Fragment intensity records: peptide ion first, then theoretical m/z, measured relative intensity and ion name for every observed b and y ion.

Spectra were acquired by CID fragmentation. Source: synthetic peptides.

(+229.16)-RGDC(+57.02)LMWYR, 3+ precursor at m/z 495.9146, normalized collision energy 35
<peaks>
175.119 (11%) y1
193.639 (4%) b1^2
222.150 (3%) b2^2
279.664 (100%) b3^2
328.155 (3%) y4^2
338.182 (7%) y2
359.679 (13%) b4^2
384.697 (4%) y5^2
386.271 (3%) b1
416.221 (13%) b5^2
443.293 (2%) b2
464.712 (8%) y6^2
481.741 (54%) b6^2
522.226 (3%) y7^2
524.262 (25%) y3
550.736 (1%) y8^2
558.320 (6%) b3
574.781 (40%) b7^2
655.302 (33%) y4
656.312 (45%) b8^2
768.386 (11%) y5
831.434 (2%) b5
928.417 (32%) y6
962.475 (5%) b6
1100.465 (1%) y8
1148.554 (2%) b7
</peaks>

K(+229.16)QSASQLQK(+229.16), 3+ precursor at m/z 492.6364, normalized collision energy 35
<peaks>
243.666 (6%) b2^2
252.671 (4%) y2^2
287.182 (4%) b3^2
309.213 (14%) y3^2
322.700 (3%) b4^2
366.216 (8%) b5^2
373.242 (12%) y4^2
376.276 (55%) y1
416.758 (17%) y5^2
430.245 (40%) b6^2
452.277 (9%) y6^2
486.324 (85%) b2
504.334 (100%) y2
550.817 (62%) b8^2
559.822 (1%) y8^2
573.356 (5%) b3
617.418 (27%) y3
644.393 (15%) b4
731.425 (5%) b5
745.477 (4%) y4
832.509 (3%) y5
859.484 (8%) b6
972.568 (1%) b7
</peaks>

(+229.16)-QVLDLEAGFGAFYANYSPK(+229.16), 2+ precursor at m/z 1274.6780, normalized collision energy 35
<peaks>
358.229 (4%) b1
376.276 (10%) y1
457.297 (15%) b2
473.328 (57%) y2
560.361 (22%) y3
570.381 (15%) b3
673.851 (2%) y10^2
685.408 (100%) b4
723.424 (14%) y4
747.385 (2%) y11^2
775.896 (1%) y12^2
798.492 (33%) b5
811.414 (1%) y13^2
837.467 (20%) y5
875.936 (1%) y14^2
908.504 (24%) y6
927.535 (71%) b6
998.572 (47%) b7
1046.533 (2%) y17^2
1055.593 (39%) b8
1071.567 (26%) y7
1096.067 (2%) y18^2
1202.662 (40%) b9
1218.636 (32%) y8
1259.683 (11%) b10
1289.673 (8%) y9
1330.720 (29%) b11
1346.694 (42%) y10
1477.789 (21%) b12
1493.763 (15%) y11
1550.784 (37%) y12
1621.821 (41%) y13
1640.852 (15%) b13
1711.889 (13%) b14
1750.864 (15%) y14
1825.932 (9%) b15
1863.948 (30%) y15
1978.975 (8%) y16
1988.996 (10%) b16
</peaks>

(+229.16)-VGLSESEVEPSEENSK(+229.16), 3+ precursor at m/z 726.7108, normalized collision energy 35
<peaks>
329.239 (8%) b1
376.276 (18%) y1
418.222 (1%) y5^2
463.308 (8%) y2
499.344 (8%) b3
510.264 (100%) y7^2
574.785 (9%) y8^2
577.351 (36%) y3
586.376 (4%) b4
624.319 (5%) y9^2
688.841 (5%) y10^2
706.393 (31%) y4
715.419 (9%) b5
732.357 (2%) y11^2
796.878 (2%) y12^2
802.451 (3%) b6
835.436 (3%) y5
922.468 (2%) y6
925.447 (1%) y15^2
931.493 (17%) b7
1019.521 (30%) y7
1030.562 (15%) b8
1148.563 (4%) y8
1159.604 (51%) b9
</peaks>

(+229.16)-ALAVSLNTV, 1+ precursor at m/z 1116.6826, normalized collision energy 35
<peaks>
414.291 (17%) b2
485.328 (43%) b3
584.397 (57%) b4
671.429 (44%) b5
703.398 (2%) y7
784.513 (32%) b6
816.483 (3%) y8
898.556 (68%) b7
999.604 (100%) b8
</peaks>

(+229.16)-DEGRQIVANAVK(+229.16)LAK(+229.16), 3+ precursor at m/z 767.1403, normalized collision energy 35
<peaks>
344.185 (8%) b4^2
345.197 (38%) b1
376.276 (100%) y1
447.313 (62%) y2
459.331 (54%) y4^2
474.240 (23%) b2
508.865 (38%) y5^2
514.290 (15%) b7^2
531.261 (15%) b3
544.384 (38%) y6^2
549.809 (15%) b8^2
560.397 (77%) y3
601.405 (38%) y7^2
606.830 (69%) b9^2
636.924 (23%) y8^2
642.349 (62%) b10^2
686.458 (69%) y9^2
687.362 (31%) b4
691.883 (100%) b11^2
743.000 (38%) y10^2
807.029 (46%) y11^2
815.421 (15%) b5
870.512 (92%) b12^2
885.080 (8%) y12^2
913.591 (69%) y13^2
917.655 (77%) y4
927.054 (62%) b13^2
928.505 (15%) b6
962.573 (46%) b14^2
978.112 (54%) y14^2
1016.723 (31%) y5
1027.573 (31%) b7
1087.760 (15%) y6
1098.610 (8%) b8
1201.803 (8%) y7
1212.653 (8%) b9
1272.840 (8%) y8
1283.691 (15%) b10
1382.759 (23%) b11
</peaks>

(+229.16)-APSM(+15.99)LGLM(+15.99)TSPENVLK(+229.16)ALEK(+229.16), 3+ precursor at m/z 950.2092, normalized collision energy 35
<peaks>
301.207 (33%) b1
376.276 (67%) y1
505.318 (33%) y2
618.402 (33%) y3
686.950 (33%) y8^2
689.440 (67%) y4
799.998 (100%) y10^2
843.514 (67%) y11^2
894.038 (33%) y12^2
915.517 (33%) b7
1046.697 (33%) y5
1052.608 (67%) y15^2
1159.781 (33%) y6
1172.655 (33%) b18^2
1237.176 (67%) b19^2
1274.710 (100%) y19^2
1347.685 (67%) b11
</peaks>

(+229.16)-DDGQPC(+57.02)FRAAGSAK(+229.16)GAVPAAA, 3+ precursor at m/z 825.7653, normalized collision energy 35
<peaks>
329.182 (15%) y4
345.197 (15%) b1
460.224 (52%) b2
517.246 (3%) b3
603.282 (6%) b8^2
638.801 (3%) b9^2
645.304 (36%) b4
674.319 (67%) b10^2
702.830 (3%) b11^2
713.920 (3%) y14^2
746.346 (6%) b12^2
781.865 (12%) b13^2
787.454 (33%) y15^2
902.388 (18%) b6
913.567 (3%) y8
915.996 (39%) y17^2
960.494 (9%) b14^2
980.025 (6%) y18^2
984.604 (3%) y9
989.004 (9%) b15^2
1008.536 (100%) y19^2
1024.523 (58%) b16^2
1049.456 (6%) b7
1066.049 (48%) y20^2
1074.057 (97%) b17^2
1128.657 (3%) y11
1270.732 (3%) y13
</peaks>

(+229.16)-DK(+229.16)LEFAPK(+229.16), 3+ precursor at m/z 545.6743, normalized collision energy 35
<peaks>
237.168 (4%) y2^2
345.197 (17%) b1
346.221 (2%) y4^2
351.731 (9%) b2^2
376.276 (28%) y1
408.273 (18%) b3^2
472.794 (96%) b4^2
473.328 (100%) y2
581.847 (73%) b6^2
630.374 (3%) b7^2
645.913 (36%) y7^2
691.434 (30%) y4
702.455 (3%) b2
815.539 (2%) b3
820.477 (10%) y5
933.561 (7%) y6
944.582 (4%) b4
1091.650 (3%) b5
1162.687 (12%) b6
</peaks>

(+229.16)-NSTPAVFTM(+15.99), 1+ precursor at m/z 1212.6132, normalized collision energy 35
<peaks>
344.213 (1%) b1
414.169 (1%) y3
431.245 (6%) b2
532.293 (41%) b3
681.328 (18%) y6
700.383 (40%) b5
782.375 (5%) y7
799.451 (100%) b6
869.407 (1%) y8
946.520 (73%) b7
1047.567 (66%) b8
</peaks>